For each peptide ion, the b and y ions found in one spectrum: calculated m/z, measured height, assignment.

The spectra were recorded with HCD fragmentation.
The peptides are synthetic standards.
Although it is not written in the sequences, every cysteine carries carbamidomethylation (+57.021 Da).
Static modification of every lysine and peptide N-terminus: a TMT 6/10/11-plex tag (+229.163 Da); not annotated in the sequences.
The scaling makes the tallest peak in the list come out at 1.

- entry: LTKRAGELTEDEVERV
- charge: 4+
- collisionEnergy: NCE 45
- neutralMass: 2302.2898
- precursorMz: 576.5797
    Peak m/z    rel. int.        label
======================================
     118.086        0.050          y1+
     274.187        0.370          y2+
     319.892        0.080        b4+++
     343.254        0.260          b1+
     362.578        0.100        b6+++
     401.284        0.240         b3++
     403.230        0.610          y3+
     405.592        0.440        b7+++
     443.287        0.060        b8+++
     444.302        0.080          b2+
     476.969        0.100        b9+++
     479.334        0.030         b4++
     502.298        0.430          y4+
     519.984        0.210       b10+++
     543.363        0.100         b6++
     558.326        1.000       b11+++
     601.340        0.220       b12+++
     607.885        0.300         b7++
     631.341        0.460          y5+
     664.427        0.070         b8++
     677.377        0.090       b14+++
     714.951        0.080         b9++
     746.368        0.330          y6+
     779.472        0.070        b10++
     836.985        0.450        b11++
     875.411        0.160          y7+
     901.507        0.100        b12++
     976.458        0.160          y8+

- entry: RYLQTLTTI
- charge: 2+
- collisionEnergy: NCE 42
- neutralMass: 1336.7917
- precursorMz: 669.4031
    Peak m/z    rel. int.        label
======================================
     132.102        0.220          y1+
     233.150        0.490          y2+
     334.197        0.020          y3+
     386.271        0.210          b1+
     395.742        0.620         b4++
     446.266        1.000         b5++
     502.808        0.450         b6++
     549.335        0.060          b2+
     553.332        0.160         b7++
     603.856        0.040         b8++
     662.419        0.130          b3+
     790.477        0.160          b4+
     891.525        0.200          b5+
    1004.609        0.070          b6+
    1105.657        0.020          b7+

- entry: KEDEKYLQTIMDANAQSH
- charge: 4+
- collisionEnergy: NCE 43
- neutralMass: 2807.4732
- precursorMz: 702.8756
    Peak m/z    rel. int.        label
======================================
     156.077        1.000          y1+
     186.087        0.050         y3++
     243.109        0.320          y2+
     294.218        0.040         b1++
     314.146        0.010         y6++
     358.739        0.040         b2++
     371.167        0.030          y3+
     416.252        0.200         b3++
     439.938        0.050        b5+++
     442.204        0.030          y4+
     480.774        0.030         b4++
     494.292        0.150        b6+++
     531.987        0.160        b7+++
     574.673        0.250        b8+++
     587.428        0.050          b1+
     608.355        0.200        b9+++
     627.284        0.010          y6+
     646.050        0.050       b10+++
     659.403        0.080         b5++
     689.730        0.020       b11+++
     716.471        0.020          b2+
     728.073        0.110       b12+++
     740.934        0.090         b6++
     797.476        0.090         b7++
     831.498        0.090          b3+
     861.506        0.140         b8++
     912.030        0.060         b9++
     960.540        0.040          b4+
     968.572        0.030        b10++
    1091.605        0.040        b12++

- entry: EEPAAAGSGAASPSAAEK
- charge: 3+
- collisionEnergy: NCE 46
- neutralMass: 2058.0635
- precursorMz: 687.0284
    Peak m/z    rel. int.        label
======================================
     359.213        0.200          b1+
     376.276        0.500          y1+
     416.242        0.030         y6++
     488.255        0.570          b2+
     505.318        0.310          y2+
     576.355        0.340          y3+
     585.308        0.090          b3+
     647.393        0.220          y4+
     656.345        0.820          b4+
     727.382        1.000          b5+
     734.425        0.230          y5+
     798.419        0.200          b6+
     831.477        0.280          y6+
     855.441        0.100          b7+
     918.509        0.040          y7+
     942.473        0.040          b8+
     989.547        0.010          y8+
     999.494        0.070          b9+
    1070.532        0.050         b10+

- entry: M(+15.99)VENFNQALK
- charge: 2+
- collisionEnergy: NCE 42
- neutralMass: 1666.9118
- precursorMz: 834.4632
    Peak m/z    rel. int.        label
======================================
     376.276        1.000          y1+
     377.206        0.240          b1+
     476.274        0.040          b2+
     489.360        0.440          y2+
     560.397        0.380          y3+
     605.317        0.040          b3+
     688.456        0.150          y4+
     719.360        0.050          b4+
     949.567        0.070          y6+
    1063.610        0.060          y7+
    1192.652        0.040          y8+
    1291.721        0.040          y9+

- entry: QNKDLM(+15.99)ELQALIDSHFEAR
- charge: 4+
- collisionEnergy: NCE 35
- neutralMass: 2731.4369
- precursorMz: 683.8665
    Peak m/z    rel. int.        label
======================================
     120.081        0.110   immonium F
     175.119        0.190          y1+
     246.156        0.320          y2+
     330.167        0.200         y5++
     358.229        0.040          b1+
     373.683        0.200         y6++
     375.199        0.150          y3+
     415.268        0.060         b3++
     431.196        0.120         y7++
     472.272        0.100          b2+
     472.782        0.640         b4++
     487.738        0.140         y8++
     522.267        0.450          y4+
     529.324        0.670         b5++
     544.280        0.050         y9++
     602.842        0.390         b6++
     659.326        0.210          y5+
     667.363        1.000         b7++
     723.905        0.460         b8++
     746.358        0.600          y6+
     787.934        0.380         b9++
     823.453        0.420        b10++
     861.385        0.910          y7+
     879.995        0.110        b11++
     944.557        0.040          b4+
     974.469        0.720          y8+
     994.050        0.050        b13++
    1087.553        0.220          y9+
    1158.590        0.320         y10+
    1286.649        0.090         y11+

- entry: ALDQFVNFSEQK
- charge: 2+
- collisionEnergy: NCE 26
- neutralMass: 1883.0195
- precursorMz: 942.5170
    Peak m/z    rel. int.        label
======================================
     301.207        0.210          b1+
     376.276        0.210          y1+
     414.291        0.220          b2+
     504.334        0.210          y2+
     529.318        1.000          b3+
     633.377        0.070          y3+
     657.377        0.170          b4+
     720.409        0.210          y4+
     804.445        0.230          b5+
     867.477        0.130          y5+
     903.514        0.320          b6+
     981.520        0.360          y6+
    1017.557        0.150          b7+
    1080.589        0.200          y7+
    1164.625        0.120          b8+
    1227.657        0.150          y8+
    1251.657        0.060          b9+
    1355.716        0.690          y9+
    1380.700        0.130         b10+
    1470.743        0.150         y10+
    1508.758        0.080         b11+
    1583.827        0.090         y11+

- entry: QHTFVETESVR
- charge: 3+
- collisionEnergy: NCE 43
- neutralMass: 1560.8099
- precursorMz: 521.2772
    Peak m/z    rel. int.        label
======================================
     120.081        0.672   immonium F
     175.119        0.507          y1+
     248.147        0.940         b2++
     274.187        0.090          y2+
     298.671        1.000         b3++
     358.229        0.911          b1+
     361.219        0.373          y3+
     372.206        0.134         b4++
     421.740        0.030         b5++
     490.262        0.119          y4+
     495.288        0.492          b2+
     591.310        0.328          y5+
     596.335        0.134          b3+
     720.352        0.343          y6+
     743.404        0.030          b4+
     819.421        0.224          y7+
     966.489        0.090          y8+
    1067.537        0.015          y9+

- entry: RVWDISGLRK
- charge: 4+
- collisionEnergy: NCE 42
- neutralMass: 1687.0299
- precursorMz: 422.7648
    Peak m/z    rel. int.        label
======================================
     193.639        0.200         b1++
     336.213        0.060         b3++
     351.745        0.060         y4++
     376.276        0.420          y1+
     386.271        0.090          b1+
     393.727        1.000         b4++
     395.261        0.190         y5++
     450.269        0.080         b5++
     451.803        0.250         y6++
     493.785        0.090         b6++
     509.316        0.190         y7++
     522.295        0.190         b7++
     578.837        0.030         b8++
     602.356        0.040         y8++
     651.890        0.050         y9++
     671.419        0.040          b3+
     786.446        0.080          b4+
    1043.583        0.040          b7+

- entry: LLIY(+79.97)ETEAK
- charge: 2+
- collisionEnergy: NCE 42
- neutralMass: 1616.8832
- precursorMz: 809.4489
    Peak m/z    rel. int.        label
======================================
     343.254        1.000          b1+
     376.276        0.430          y1+
     447.313        0.380          y2+
     456.338        0.830          b2+
     569.422        0.340          b3+
     576.355        0.140          y3+
     677.403        0.190          y4+
     806.446        0.110          y5+
     812.452        0.100          b4+
     941.495        0.070          b5+
    1042.542        0.020          b6+
    1049.475        0.080          y6+
    1162.559        0.040          y7+
    1171.585        0.040          b7+
    1242.622        0.020          b8+
    1275.644        0.040          y8+

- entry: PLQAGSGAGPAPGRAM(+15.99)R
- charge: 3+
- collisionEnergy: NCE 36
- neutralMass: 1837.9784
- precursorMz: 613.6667
    Peak m/z    rel. int.        label
======================================
     175.119        0.758          y1+
     327.223        0.030          b1+
     352.187        0.091         y6++
     393.191        0.030          y3+
     436.232        0.091         y8++
     440.307        0.424          b2+
     464.743        0.061         y9++
     528.772        0.030        y11++
     568.366        0.545          b3+
     572.288        0.030        y12++
     600.799        0.061        y13++
     636.317        0.121        y14++
     639.403        0.424          b4+
     696.424        0.273          b5+
     700.347        0.091        y15++
     703.367        0.121          y6+
     723.904        0.182        b14++
     756.889        0.091        y16++
     759.423        0.182        b15++
     774.404        0.273          y7+
     783.456        0.242          b6+
     832.941        0.242        b16++
     840.478        0.667          b7+
     871.457        0.061          y8+
     911.515        0.515          b8+
     928.478        0.061          y9+
     968.536        1.000          b9+
    1136.626        0.212         b11+

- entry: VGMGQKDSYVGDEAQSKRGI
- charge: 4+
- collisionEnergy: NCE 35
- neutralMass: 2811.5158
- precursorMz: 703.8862
    Peak m/z    rel. int.        label
======================================
     329.239        0.010          b1+
     494.809        0.030         y7++
     559.330        0.090         y8++
     587.836        0.050         b7++
     704.388        1.000       y15+++
     712.884        0.020         b9++
     819.936        0.030        y13++
     828.769        0.020       y19+++
     848.442        0.060        b12++
     912.964        0.010        b13++

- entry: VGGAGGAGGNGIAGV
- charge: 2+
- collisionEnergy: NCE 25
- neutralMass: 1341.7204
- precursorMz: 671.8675
    Peak m/z    rel. int.        label
======================================
     118.086        0.133          y1+
     175.108        0.133          y2+
     246.145        0.467          y3+
     329.239        0.067          b1+
     416.250        0.033          y5+
     443.282        0.033          b3+
     514.319        0.167          b4+
     571.340        0.067          b5+
     628.362        0.100          b6+
     699.399        0.400          b7+
     756.420        0.167          b8+
     813.442        0.100          b9+
     927.485        0.233         b10+
     984.506        1.000         b11+
    1097.590        0.600         b12+
    1168.627        0.033         b13+
    1225.649        0.033         b14+

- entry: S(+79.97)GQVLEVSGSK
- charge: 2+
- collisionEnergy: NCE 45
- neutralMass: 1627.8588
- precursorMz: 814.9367
    Peak m/z    rel. int.        label
======================================
     376.276        0.880          y1+
     397.169        0.360          b1+
     454.190        0.050          b2+
     463.308        0.390          y2+
     520.329        0.590          y3+
     582.249        0.280          b3+
     607.361        1.000          y4+
     681.317        0.110          b4+
     706.430        0.420          y5+
     794.401        0.050          b5+
     835.472        0.230          y6+
     923.444        0.040          b6+
     948.556        0.170          y7+
    1047.625        0.060          y8+
    1232.705        0.030         y10+